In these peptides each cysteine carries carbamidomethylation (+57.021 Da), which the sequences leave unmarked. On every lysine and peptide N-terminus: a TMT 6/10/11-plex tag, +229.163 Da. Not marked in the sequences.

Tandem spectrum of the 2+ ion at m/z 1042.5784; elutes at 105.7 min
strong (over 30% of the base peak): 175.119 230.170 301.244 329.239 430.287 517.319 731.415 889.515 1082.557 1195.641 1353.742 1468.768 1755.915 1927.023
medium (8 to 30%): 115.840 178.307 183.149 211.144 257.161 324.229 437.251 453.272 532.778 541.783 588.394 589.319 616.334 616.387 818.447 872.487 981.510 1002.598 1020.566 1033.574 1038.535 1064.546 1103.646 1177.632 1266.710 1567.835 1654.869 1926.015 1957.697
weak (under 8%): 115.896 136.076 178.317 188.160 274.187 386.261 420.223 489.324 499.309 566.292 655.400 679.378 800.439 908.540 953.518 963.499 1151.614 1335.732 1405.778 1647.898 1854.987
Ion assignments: {"y1": 175.119, "y2": 274.187, "y3": 437.251, "y4": 566.292, "y5": 679.378, "y7": 889.515, "y8": 1002.598, "y9": 1103.646, "y10": 1266.710, "y11": 1353.742, "y12": 1468.768, "y13": 1567.835, "y14": 1654.869, "y15": 1755.915, "b1": 329.239, "b2": 430.287, "b3": 517.319, "b4": 616.387, "b5": 731.415, "b6": 818.447, "b7": 981.510, "b8": 1082.557, "b9": 1195.641, "b11": 1405.778, "b13": 1647.898, "y2-NH3": 257.161, "y3-NH3": 420.223, "y7-NH3": 872.487, "y11-H2O": 1335.732, "b3-H2O": 499.309, "b6-H2O": 800.439, "b7-H2O": 963.499, "b8-H2O": 1064.546, "b9-H2O": 1177.632, "a1": 301.244, "a3": 489.324, "a4": 588.394, "a7": 953.518, "p-H2O++": 1033.574, "int(LP-CO)": 183.149, "int(LP)": 211.144, "int(LPI)": 324.229, "int(PILE)": 453.272, "int(PILEY)": 616.334, "immonium Y": 136.076, "intact tag": 230.170}
Best hit: VTSVN(deam)SYTLPILEYVR
Confidence in the match: 99%
Competing matches: none
Chemical formula: C93[13C]4H155N20[15N]O29
Monoisotopic mass: 2083.1404 Da
Share of listed intensity explained: 85%
Bonds covered: 14 of 15
Precursor neutral mass: 2083.142 Da

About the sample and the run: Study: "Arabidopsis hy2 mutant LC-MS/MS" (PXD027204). The analysed material came from Arabidopsis thaliana. Sample details: strain: Col-4; material: seedlings; genotype: wild type; medium: half-strength Murashige and Skoog, 1% sucrose, agar; fraction: 5. Peptides were generated by digestion with trypsin. Fragmentation by HCD; spectra measured on Orbitrap Fusion Lumos.